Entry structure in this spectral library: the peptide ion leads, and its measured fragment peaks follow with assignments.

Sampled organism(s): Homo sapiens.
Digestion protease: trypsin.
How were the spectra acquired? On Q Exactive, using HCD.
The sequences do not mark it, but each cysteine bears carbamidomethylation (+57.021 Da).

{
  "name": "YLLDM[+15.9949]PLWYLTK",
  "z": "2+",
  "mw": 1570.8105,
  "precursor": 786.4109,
  "mz": [249.159, 136.075, 277.154, 120.081, 920.520, 129.102, 524.774, 147.112, 1048.538, 524.307, 248.160, 211.144, 201.123, 212.102, 183.149, 1069.522, 361.244, 1182.583, 175.119, 155.070, 710.385, 133.086, 1118.580, 229.117, 376.152, 1295.668, 130.086, 110.071, 102.055, 159.091, 263.068, 1231.679, 1067.551, 101.071, 560.291, 197.128, 489.249, 505.264, 173.127, 964.514, 261.122, 754.912, 673.372, 215.138, 185.128, 1258.676, 199.180, 628.341, 233.128, 534.280, 244.092, 809.397, 646.343, 296.195, 227.174, 157.133, 743.953, 1175.608, 263.138, 296.159, 836.459, 754.421, 1003.557, 243.133],
  "intensity": [100, 97, 69, 46, 40, 31, 24, 22, 22, 19, 19, 17, 16, 16, 14, 14, 14, 14, 13, 13, 12, 12, 12, 11, 11, 11, 11, 11, 10, 10, 10, 9, 9, 9, 8, 8, 8, 8, 8, 7, 7, 7, 7, 7, 7, 7, 7, 7, 6, 6, 6, 6, 6, 6, 6, 6, 6, 6, 6, 6, 6, 6, 6, 5],
  "label": ["a2", "imm. Y", "b2", "", "y7", "y1-H2O", "", "y1", "", "y4", "y2", "internal-PL", "internal-LD-CO", "", "internal-PL-CO", "", "y3", "y9", "", "", "y5", "", "y9-CH4SO", "internal-LD", "internal-LDM[+15.9949]", "y10", "y1-NH3", "", "", "imm. W", "internal-DM[+15.9949]", "", "y8", "", "", "internal-LT-H2O", "", "b4", "", "", "", "", "internal-PLWYL", "internal-LT", "", "", "internal-LL-CO", "", "", "y8 2+", "", "", "", "", "internal-LL", "", "", "", "", "", "", "", "y8-CH4SO", ""]
}
Match confidence: near certain, 99%

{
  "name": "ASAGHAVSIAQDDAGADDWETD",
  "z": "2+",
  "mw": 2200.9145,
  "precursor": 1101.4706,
  "mz": [594.299, 159.091, 1052.432, 776.400, 495.229, 794.414, 681.328, 1294.586, 316.127, 865.446, 1652.665, 993.497, 1223.547, 566.303, 235.092, 204.085, 130.065, 134.044, 1537.652, 138.054, 430.155, 346.124, 663.313, 674.239, 302.112, 532.199, 1422.626, 826.845, 1653.693, 364.132, 984.416, 231.096, 920.390, 359.117, 431.153, 911.379, 546.185, 550.211, 424.191, 226.030, 1108.519, 417.179, 366.137, 1026.422, 1084.473, 288.134, 1351.620, 979.346, 299.101, 667.807, 315.128, 328.110, 168.064, 200.103, 731.253, 908.333, 1092.454, 1066.481, 660.208, 517.205, 1636.626, 545.187, 1109.543, 129.102],
  "intensity": [100, 93, 72, 64, 62, 56, 51, 50, 45, 44, 40, 33, 33, 33, 31, 31, 31, 29, 28, 26, 26, 25, 25, 23, 23, 22, 22, 21, 21, 20, 19, 19, 19, 19, 19, 19, 19, 18, 17, 17, 15, 15, 15, 15, 15, 14, 14, 14, 14, 14, 13, 13, 13, 13, 13, 13, 13, 12, 12, 12, 12, 12, 12, 12],
  "label": ["b7", "imm. W", "", "b9-H2O", "b6", "b9", "b8", "b14", "internal-WE", "b10", "", "b11", "b13", "a7", "y2", "", "", "y1", "b17", "", "internal-AQDD", "y3-H2O", "b8-H2O", "", "internal-DW", "y4-H2O", "b16", "b18 2+", "", "y3", "b20 2+", "internal-ET", "", "internal-QDD", "internal-DWE", "b19-NH3 2+", "", "y4", "b5", "", "b12", "", "", "b21-NH3 2+", "", "internal-WE-CO", "b15", "y9", "", "b15-NH3 2+", "internal-AQD", "", "", "internal-AQ", "", "y8", "parent-H2O 2+", "", "", "", "", "", "", ""]
}
Match confidence: near certain, 99%

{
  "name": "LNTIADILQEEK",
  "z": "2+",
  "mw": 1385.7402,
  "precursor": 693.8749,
  "mz": [144.080, 171.091, 945.484, 228.134, 136.075, 329.181, 795.422, 311.170, 1188.577, 182.059, 1087.524, 625.317, 874.449, 120.081, 129.102, 1159.617, 147.112, 1058.571, 398.166, 958.484, 283.106, 170.059, 646.338, 173.128, 211.107, 187.143, 759.418, 524.270, 377.201, 183.112, 199.180, 215.138, 533.255, 175.119, 239.081, 1226.554, 201.122, 102.055, 489.159, 276.155, 497.231, 960.554, 110.071, 404.141, 258.143, 130.086, 185.128, 197.128, 1073.637, 216.097, 227.175, 523.323, 424.255, 157.133, 405.197, 663.380, 240.134, 397.244, 396.260, 200.139, 387.188, 287.134, 1208.545, 628.329],
  "intensity": [100, 50, 38, 25, 19, 19, 18, 17, 14, 14, 14, 14, 14, 14, 13, 12, 11, 11, 10, 10, 10, 9, 9, 8, 8, 8, 8, 8, 7, 7, 7, 7, 6, 6, 6, 6, 6, 6, 6, 6, 5, 5, 5, 5, 5, 5, 5, 5, 5, 5, 5, 4, 4, 4, 4, 4, 4, 4, 4, 4, 4, 4, 4, 4],
  "label": ["", "", "y8", "b2", "", "b3", "", "b3-H2O", "", "", "", "", "y7", "", "y1-H2O", "y10", "y1", "y9", "", "", "", "", "y5", "", "b2-NH3", "", "y6", "", "", "", "", "", "y4", "", "", "", "", "imm. E", "", "y2", "", "", "", "", "y2-H2O", "y1-NH3", "", "", "", "", "", "", "b4-H2O", "", "y3", "", "", "", "", "a2", "y3-H2O", "", "", "b6"]
}
Match confidence: near certain, 99%